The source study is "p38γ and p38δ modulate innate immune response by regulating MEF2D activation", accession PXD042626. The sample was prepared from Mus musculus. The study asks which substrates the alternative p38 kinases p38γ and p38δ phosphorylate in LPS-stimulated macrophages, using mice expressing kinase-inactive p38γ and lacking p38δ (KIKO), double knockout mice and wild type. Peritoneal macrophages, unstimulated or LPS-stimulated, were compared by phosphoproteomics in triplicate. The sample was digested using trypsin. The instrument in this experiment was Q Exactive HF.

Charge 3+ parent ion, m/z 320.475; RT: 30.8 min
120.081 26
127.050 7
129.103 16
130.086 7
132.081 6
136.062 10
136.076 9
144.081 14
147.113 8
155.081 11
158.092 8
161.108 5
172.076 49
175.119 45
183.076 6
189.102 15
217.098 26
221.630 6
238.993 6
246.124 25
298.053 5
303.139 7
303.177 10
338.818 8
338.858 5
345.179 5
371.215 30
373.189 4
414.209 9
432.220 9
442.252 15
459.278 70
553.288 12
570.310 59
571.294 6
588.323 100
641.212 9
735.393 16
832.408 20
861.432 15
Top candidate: GS(ph)FEAGRR (confidence 0.99)
Modified residues: phosphorylation on S2; Calculated mass: 958.4022 Da; Intensity explained: 55%; Bond coverage: 4 of 7; Organism: Mus musculus; Observed mass: 958.403 Da; Order not fixed by the main ion series: G1-S2, A5-R7
Fragment ions: 120.081: imm. F | 127.050: b2-H3PO4 | 158.092: y1-NH3 | 175.119: y1 | 221.630: y4-NH3 2+ | 371.215: y3-NH3 | 414.209: internal-EAGR | 442.252: y4-NH3 | 459.278: y4 | 570.310: y5-H2O | 571.294: y5-NH3 | 588.323: y5 | 735.393: y6